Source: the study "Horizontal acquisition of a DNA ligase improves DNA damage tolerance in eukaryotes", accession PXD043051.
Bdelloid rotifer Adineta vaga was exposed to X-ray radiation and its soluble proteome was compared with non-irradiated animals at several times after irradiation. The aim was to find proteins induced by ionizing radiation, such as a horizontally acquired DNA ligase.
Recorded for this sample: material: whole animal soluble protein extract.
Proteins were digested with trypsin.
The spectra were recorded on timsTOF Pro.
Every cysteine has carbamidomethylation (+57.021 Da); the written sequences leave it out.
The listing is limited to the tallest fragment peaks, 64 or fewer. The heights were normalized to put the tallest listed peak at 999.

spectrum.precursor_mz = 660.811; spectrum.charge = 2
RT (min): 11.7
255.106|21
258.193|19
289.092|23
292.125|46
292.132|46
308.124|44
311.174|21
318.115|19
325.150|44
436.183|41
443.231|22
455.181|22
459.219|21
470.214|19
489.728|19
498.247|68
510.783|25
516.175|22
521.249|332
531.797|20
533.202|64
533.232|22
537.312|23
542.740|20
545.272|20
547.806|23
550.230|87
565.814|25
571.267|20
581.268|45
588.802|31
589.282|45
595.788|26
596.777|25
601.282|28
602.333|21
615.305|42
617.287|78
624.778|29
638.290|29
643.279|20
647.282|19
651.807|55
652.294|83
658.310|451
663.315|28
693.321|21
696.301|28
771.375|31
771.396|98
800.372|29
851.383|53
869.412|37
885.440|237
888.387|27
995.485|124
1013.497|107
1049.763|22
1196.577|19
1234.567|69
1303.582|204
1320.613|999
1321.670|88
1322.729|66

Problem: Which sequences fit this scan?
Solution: {"SGYQNIHSVCR": "confident"}

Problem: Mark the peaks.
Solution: 292.132 (YQ internal); 308.124 (b(3)); 436.183 (b(4)); 498.247 (y(8)-H2O++); 521.249 (y(4)); 533.202 (b(5)-NH3); 550.230 (b(5)); 617.287 (y(10)++); 651.807 (precursor-H2O++); 652.294 (precursor-NH3++); 658.310 (y(5)); 663.315 (b(6)); 771.396 (y(6)); 800.372 (b(7)); 885.440 (y(7)); 995.485 (y(8)-H2O); 1013.497 (y(8)); 1320.613 (precursor)

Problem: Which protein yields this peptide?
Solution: PHD-type domain-containing protein (XAT740_LOCUS12445, A0A814FSC8, Adineta ricciae), residues 23 to 33 (other genes whose proteins hold it: 2).

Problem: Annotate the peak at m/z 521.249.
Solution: m/z 521.249 is assigned as y(4), that is, the last 4 residues (SVCR), charge 1+.

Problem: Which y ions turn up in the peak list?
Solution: y4, y5, y6, y7, y8 and y10.

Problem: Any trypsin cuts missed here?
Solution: Zero.